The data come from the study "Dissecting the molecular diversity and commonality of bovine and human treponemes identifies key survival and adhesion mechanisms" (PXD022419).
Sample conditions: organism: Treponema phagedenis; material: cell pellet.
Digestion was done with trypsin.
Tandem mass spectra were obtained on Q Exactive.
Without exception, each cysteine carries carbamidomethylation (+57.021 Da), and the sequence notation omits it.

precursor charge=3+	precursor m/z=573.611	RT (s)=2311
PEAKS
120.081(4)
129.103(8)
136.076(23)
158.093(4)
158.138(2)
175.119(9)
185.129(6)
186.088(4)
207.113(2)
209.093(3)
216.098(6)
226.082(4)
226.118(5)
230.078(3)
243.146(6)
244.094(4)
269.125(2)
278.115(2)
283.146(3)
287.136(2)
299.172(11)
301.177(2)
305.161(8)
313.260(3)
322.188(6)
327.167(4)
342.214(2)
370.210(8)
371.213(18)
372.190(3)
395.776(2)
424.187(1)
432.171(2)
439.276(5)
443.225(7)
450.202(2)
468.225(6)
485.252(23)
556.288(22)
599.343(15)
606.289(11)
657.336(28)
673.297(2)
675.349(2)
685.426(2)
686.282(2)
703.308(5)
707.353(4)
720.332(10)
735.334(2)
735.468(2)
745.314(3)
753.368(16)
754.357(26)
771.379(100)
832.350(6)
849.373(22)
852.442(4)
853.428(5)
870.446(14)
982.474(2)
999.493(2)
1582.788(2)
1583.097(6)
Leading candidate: NKEAYNEVNTAYFR
Confidence: very high
Modified residues: none
Elemental formula: C76H111N21O25
Intensity explained: 75%
Bonds covered: 12 of 13
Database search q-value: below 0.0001
Protein match: FTR1 family iron permease (FUT82_07540, A0A0B7H0Z9)
Protein positions: 64-77
Order taken from the database: N1-K2
Annotation:
- 771.379: y6
- 657.336: y5
- 754.357: y6-NH3
- 485.252: y3
- 136.076: immonium Y
- 556.288: y4
- 849.373: b7
- 753.368: y6-H2O
- 870.446: y7
- 606.289: b5
- 720.332: b6
- 175.119: y1
- 305.161: y2-NH3
- 443.225: b4
- 832.350: b7-NH3
- 243.146: b2
- 468.225: y3-NH3
- 322.188: y2
- 216.098: int. NT
- 703.308: b6-NH3
- 226.118: b2-NH3
- 853.428: y7-NH3
- 120.081: immonium F
- 158.093: y1-NH3
- 244.094: int. NE
- 226.082: int. NE-H2O
- 852.442: y7-H2O
- 372.190: b3
- 287.136: int. NTA
- 278.115: int. YN
- 999.493: y8
- 269.125: int. NTA-H2O
- 450.202: int. NTAY